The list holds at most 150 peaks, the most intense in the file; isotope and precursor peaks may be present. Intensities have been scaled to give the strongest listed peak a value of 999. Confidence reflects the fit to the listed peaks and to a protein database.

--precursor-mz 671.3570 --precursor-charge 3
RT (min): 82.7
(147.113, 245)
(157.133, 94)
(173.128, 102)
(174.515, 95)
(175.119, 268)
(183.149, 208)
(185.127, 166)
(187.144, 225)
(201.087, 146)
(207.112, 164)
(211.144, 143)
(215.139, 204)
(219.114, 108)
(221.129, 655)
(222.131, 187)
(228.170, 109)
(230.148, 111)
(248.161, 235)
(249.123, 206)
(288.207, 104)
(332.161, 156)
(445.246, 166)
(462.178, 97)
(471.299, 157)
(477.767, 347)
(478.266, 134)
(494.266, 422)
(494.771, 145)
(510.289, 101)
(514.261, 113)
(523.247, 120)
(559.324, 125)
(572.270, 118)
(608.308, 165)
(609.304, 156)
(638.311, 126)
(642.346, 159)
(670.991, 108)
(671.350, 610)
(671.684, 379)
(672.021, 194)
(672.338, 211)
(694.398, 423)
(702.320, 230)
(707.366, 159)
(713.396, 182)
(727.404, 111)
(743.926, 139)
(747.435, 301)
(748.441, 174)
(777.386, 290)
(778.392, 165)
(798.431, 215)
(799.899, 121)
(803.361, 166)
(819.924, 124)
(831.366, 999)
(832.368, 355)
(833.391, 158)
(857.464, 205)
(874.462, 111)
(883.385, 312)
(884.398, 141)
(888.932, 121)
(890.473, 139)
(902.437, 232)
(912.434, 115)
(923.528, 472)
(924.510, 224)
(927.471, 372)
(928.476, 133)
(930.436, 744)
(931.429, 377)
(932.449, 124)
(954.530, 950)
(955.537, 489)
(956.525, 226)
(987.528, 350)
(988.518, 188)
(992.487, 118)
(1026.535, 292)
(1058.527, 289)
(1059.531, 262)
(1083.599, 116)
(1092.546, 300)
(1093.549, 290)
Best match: DRLEGMEVKPYALYVTK (99%)
PTMs: none; Molecular formula: C91H146N22O27S; Mass error: +2.1 ppm; Matched intensity: 40%; Cleavages seen: 9 of 16; Source protein: DNA topoisomerase 3 (topB, A0ABM5M4I6); Observed mass: 2011.049 Da
Fragment ions:
- 147.11: y1
- 230.15: y2-H2O
- 248.16: y2
- 249.12: b4-NH3²⁺
- 332.16: internal PYA
- 445.25: internal PYAL
- 477.77: y8²⁺
- 478.27: y8²⁺ isotope
- 510.29: y4
- 514.26: b4
- 608.31: internal PYALY
- 671.35: p³⁺
- 671.68: p³⁺ isotope
- 672.02: p³⁺ 2nd isotope
- 702.32: b6
- 831.37: b7
- 832.37: b7 isotope
- 857.46: y7
- 902.44: a8
- 912.43: b8-H2O
- 930.44: b8
- 954.53: y8
- 955.54: y8 isotope
- 1058.53: b9
- 1059.53: b9 isotope

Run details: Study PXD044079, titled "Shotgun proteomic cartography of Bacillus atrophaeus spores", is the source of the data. Sample source (organism): Bacillus atrophaeus ATCC 9372. Sample conditions: strain: ATCC 9372; material: spores; extract: SDS-PAGE single band, trypsin digest. Digest: trypsin. The instrument used was Q Exactive HF.